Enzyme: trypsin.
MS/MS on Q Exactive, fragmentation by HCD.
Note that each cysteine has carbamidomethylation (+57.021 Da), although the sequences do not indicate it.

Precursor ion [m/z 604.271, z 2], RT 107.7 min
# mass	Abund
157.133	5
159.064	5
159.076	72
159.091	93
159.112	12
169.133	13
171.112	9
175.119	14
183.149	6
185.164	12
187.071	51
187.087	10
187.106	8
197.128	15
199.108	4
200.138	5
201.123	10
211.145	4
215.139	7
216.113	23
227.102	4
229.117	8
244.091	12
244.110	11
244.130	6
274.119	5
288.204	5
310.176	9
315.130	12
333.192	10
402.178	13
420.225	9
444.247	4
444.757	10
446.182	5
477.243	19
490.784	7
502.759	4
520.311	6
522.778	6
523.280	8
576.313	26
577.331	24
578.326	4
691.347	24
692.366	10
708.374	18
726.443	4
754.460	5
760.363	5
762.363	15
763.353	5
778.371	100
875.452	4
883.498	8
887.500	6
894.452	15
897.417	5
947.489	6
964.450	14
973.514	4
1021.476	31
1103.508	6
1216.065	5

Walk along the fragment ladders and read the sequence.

The precursor sits at m/z 604.271 with charge 2+, so the neutral mass is 1206.527 Da.

y series read C-terminus first; origin at water plus a proton (19.018):
y2 333.192: +314.174 = a gap (could be K + W, in either order)
y3 420.225: +87.033 = S
y4 477.243: +57.018 = G
y5 576.313: +99.070 = V
y6 691.347: +115.034 = D
y7 778.371: +87.024 = S
y8 964.450: +186.079 = W
y9 1021.476: +57.026 = G
From the final y ion to the whole peptide (MH+): 186.06 = a gap (could be A + D, or E + G, in either order)

Beginning at a proton (1.007), read the b ions from the N-terminus:
b 187.071: +186.064 = a gap (could be W, or A + D, or E + G, in either order)
b 244.091: +57.020 = G

Result: [gap 186.064]GWSDVGS[gap 314.174], incomplete where a mass is shown.

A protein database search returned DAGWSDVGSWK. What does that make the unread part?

DA weighs 186.064, for the gap of 186.064.
WK weighs 314.174, for the gap of 314.174.
The peptide's calculated mass is 1206.531 Da.

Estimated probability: 99%
Ions assigned: 333.192 -> y2 +WK; 420.225 -> y3 +S; 477.243 -> y4 +G; 576.313 -> y5 +V; 691.347 -> y6 +D; 778.371 -> y7 +S; 964.450 -> y8 +W; 1021.476 -> y9 +G; 187.071 -> b2 +DA; 244.091 -> b3 +G; 760.363 -> y7-H2O; 159.076 -> a2; 216.113 -> internal GW-CO; 244.110 -> internal GW; 244.130 -> internal VGS; 274.119 -> internal WS; 402.178 -> internal AGWS; 159.091 -> imm. W